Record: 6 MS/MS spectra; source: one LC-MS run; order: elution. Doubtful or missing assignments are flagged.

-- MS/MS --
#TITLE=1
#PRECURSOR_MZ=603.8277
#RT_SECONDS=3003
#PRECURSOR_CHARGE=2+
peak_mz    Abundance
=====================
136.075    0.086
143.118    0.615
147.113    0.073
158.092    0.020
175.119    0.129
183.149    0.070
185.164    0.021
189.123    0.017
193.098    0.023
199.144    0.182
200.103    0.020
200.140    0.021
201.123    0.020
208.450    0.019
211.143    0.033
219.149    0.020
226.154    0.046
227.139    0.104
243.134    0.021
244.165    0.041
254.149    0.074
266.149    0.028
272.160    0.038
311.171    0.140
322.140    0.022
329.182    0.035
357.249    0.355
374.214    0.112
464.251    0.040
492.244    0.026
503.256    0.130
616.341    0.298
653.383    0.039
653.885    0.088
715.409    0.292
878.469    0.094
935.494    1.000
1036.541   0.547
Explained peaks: {"y1": 175.119, "y3": 374.214, "y4": 503.256, "y5": 616.341, "y6": 715.409, "y7": 878.469, "y8": 935.494, "y9": 1036.541, "b2": 272.160, "b3": 329.182, "b4": 492.244, "y1-NH3": 158.092, "b2-H2O": 254.149, "b3-H2O": 311.171, "a1": 143.118, "a2": 244.165, "a4": 464.251, "AQ internal": 200.103, "IE internal": 243.134, "TGY internal": 322.140, "imm Y": 136.075}
Call: [Carbamidomethyl]-ITGYVIEAQR
Probability: 85%
Calculated mass: 1205.6404 Da
Matched intensity: 77%
Backbone bonds with an ion: 8 of 9
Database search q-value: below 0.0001
Protein match: Titin (Ttn, A2ASS6)
Organism: Mus musculus

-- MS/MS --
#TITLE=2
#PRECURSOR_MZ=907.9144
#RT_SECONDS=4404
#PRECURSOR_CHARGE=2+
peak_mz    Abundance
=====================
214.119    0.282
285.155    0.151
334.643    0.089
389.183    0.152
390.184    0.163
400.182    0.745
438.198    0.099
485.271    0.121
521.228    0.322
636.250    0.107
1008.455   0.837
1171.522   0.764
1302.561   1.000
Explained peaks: {"y3": 521.228, "y4": 636.250, "y8": 1008.455, "y9": 1171.522, "y10": 1302.561, "b2": 214.119, "b3": 285.155, "b4": 400.182}
Call: K[Formyl]GADIMYTGTLDC[Carbamidomethyl]WR
Probability: 85%
Calculated mass: 1813.8127 Da
Matched intensity: 87%
Backbone bonds with an ion: 8 of 14
Protein match: ADP/ATP translocase 1 (Slc25a4, P48962)
Organism: Mus musculus

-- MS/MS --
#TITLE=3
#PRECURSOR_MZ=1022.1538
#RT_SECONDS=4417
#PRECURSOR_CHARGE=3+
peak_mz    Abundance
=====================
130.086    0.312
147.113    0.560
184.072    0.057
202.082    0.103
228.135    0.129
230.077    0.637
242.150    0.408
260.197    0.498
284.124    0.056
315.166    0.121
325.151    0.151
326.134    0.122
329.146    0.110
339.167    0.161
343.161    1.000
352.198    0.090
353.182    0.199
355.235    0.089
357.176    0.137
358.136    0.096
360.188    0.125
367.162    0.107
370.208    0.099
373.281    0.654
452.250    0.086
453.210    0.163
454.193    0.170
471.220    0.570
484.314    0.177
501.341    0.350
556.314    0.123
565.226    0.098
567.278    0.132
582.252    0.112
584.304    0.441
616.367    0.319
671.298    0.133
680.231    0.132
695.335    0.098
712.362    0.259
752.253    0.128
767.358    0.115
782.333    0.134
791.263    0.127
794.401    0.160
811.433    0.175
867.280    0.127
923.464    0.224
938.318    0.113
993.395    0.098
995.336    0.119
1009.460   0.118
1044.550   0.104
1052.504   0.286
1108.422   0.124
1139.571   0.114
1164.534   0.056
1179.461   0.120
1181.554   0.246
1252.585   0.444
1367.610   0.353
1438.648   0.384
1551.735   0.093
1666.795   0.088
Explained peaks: {"y1": 147.113, "y2": 260.197, "y3": 373.281, "y6^2": 360.188, "b2": 230.077, "b3": 343.161, "b4": 471.220, "b5": 584.304, "b6": 712.362, "b7": 811.433, "y1-NH3": 130.086, "b3-H2O": 325.151, "b3-NH3": 326.134, "b4-H2O": 453.210, "b4-NH3": 454.193, "b6-NH3": 695.335, "b7-NH3": 794.401, "a2": 202.082, "a3": 315.166, "QV internal": 228.135, "LQ internal": 242.150, "LQL internal": 355.235, "DLQ internal": 357.176, "QLQ internal": 370.208}
Call: NDLQLQVQSETENLMDAEERC[Carbamidomethyl]EGLIK picked at isotope +2
Probability: 90%
Calculated mass: 3061.4332 Da
Matched intensity: 53%
Backbone bonds with an ion: 10 of 25
Protein match: Myosin, heavy polypeptide 13, skeletal muscle (Myh13, B1AR69)
Organism: Mus musculus

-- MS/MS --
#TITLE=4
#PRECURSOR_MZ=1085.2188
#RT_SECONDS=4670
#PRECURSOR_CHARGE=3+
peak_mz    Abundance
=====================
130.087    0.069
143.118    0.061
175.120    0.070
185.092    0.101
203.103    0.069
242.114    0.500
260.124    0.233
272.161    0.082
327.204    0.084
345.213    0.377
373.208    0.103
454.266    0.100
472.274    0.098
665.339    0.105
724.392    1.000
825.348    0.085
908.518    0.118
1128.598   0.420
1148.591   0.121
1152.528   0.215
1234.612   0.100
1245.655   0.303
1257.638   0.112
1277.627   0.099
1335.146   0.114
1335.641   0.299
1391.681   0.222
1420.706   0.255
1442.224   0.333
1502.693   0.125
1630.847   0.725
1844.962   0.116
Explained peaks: {"y1": 175.120, "y6": 724.392, "y8": 908.518, "y10": 1128.598, "y11": 1257.638, "y12": 1420.706, "y14": 1630.847, "y23^2": 1277.627, "y24^2": 1335.146, "y25^2": 1391.681, "b2": 203.103, "b3": 260.124, "b4": 373.208, "b5": 472.274, "b2-H2O": 185.092, "b3-H2O": 242.114, "b5-H2O": 454.266, "a4": 345.213, "TGI internal": 272.161, "y24^2 iso1": 1335.641}
Call: TTGIVLDSGDGVTH[Carbamidomethyl]NVPIYEGYALPHAIMR
Probability: 35%
Lower-ranked matches: TTGIVLDSGD[Carbamidomethyl]GVTHNVPIYEGYALPHAIMR 5%
Localization is not certain.

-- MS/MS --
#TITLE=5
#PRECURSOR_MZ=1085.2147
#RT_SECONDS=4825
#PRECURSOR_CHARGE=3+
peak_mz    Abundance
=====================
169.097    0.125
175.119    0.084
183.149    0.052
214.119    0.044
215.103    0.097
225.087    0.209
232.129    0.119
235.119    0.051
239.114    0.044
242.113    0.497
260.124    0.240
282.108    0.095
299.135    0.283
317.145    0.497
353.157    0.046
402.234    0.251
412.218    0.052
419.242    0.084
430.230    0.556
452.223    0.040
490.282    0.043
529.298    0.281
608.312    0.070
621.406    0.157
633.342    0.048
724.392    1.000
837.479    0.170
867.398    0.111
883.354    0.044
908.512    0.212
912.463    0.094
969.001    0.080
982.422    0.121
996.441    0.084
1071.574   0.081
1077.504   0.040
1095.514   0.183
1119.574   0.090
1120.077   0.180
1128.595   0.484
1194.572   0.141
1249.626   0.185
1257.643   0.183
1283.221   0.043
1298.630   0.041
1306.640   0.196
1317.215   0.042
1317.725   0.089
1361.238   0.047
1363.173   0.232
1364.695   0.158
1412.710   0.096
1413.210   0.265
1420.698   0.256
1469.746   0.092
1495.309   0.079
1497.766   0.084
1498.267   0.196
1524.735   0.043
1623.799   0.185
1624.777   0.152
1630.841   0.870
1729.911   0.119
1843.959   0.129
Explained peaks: {"y1": 175.119, "y3": 419.242, "y4": 490.282, "y6": 724.392, "y7": 837.479, "y8": 908.512, "y9": 1071.574, "y10": 1128.595, "y11": 1257.643, "y12": 1420.698, "y14": 1630.841, "y15": 1729.911, "y16": 1843.959, "y20^2": 1119.574, "y24^2": 1306.640, "y25^2": 1363.173, "y26^2": 1412.710, "y28^2": 1497.766, "b2": 260.124, "b3": 317.145, "b4": 430.230, "b5": 529.298, "b15": 1524.735, "b16": 1623.799, "b2-H2O": 242.113, "b3-H2O": 299.135, "b4-H2O": 412.218, "a2": 232.129, "a4": 402.234, "NV internal": 214.119, "PH internal": 235.119, "TH internal": 239.114, "THN internal": 353.157, "VTHN internal": 452.223, "y20^2 iso1": 1120.077, "y26^2 iso1": 1413.210, "y28^2 iso1": 1498.267}
Call: [Carbamidomethyl]-TTGIVLDSGDGVTHNVPIYEGYALPHAIMR
Probability: 75%

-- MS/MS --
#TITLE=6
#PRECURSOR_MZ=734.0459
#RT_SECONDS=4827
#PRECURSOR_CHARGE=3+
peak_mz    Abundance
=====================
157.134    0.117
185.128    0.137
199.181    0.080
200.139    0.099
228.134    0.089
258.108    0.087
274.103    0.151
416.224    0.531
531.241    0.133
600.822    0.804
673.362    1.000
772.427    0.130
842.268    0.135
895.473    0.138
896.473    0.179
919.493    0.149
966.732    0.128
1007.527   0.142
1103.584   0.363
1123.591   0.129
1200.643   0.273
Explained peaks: {"y4": 416.224, "y6": 673.362, "y7": 772.427, "y8": 919.493, "y10": 1103.584, "y11": 1200.643, "y11^2": 600.822, "b6": 531.241, "AL-CO internal": 157.134, "AL internal": 185.128, "VQ-CO internal": 200.139, "VQ internal": 228.134, "QE internal": 258.108}
Call: DSSGALIVQEPPSFVTK[Formyl]PGSR
Probability: 40%

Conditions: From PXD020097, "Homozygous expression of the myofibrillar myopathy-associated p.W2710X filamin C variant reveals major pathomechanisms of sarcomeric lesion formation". Species sampled: Mus musculus. Conditions of this sample: material: soleus muscle fiber sarcoplasm, laser-microdissected; extract: tryptic digest. The peptides result from digestion with trypsin. Recorded on Q Exactive.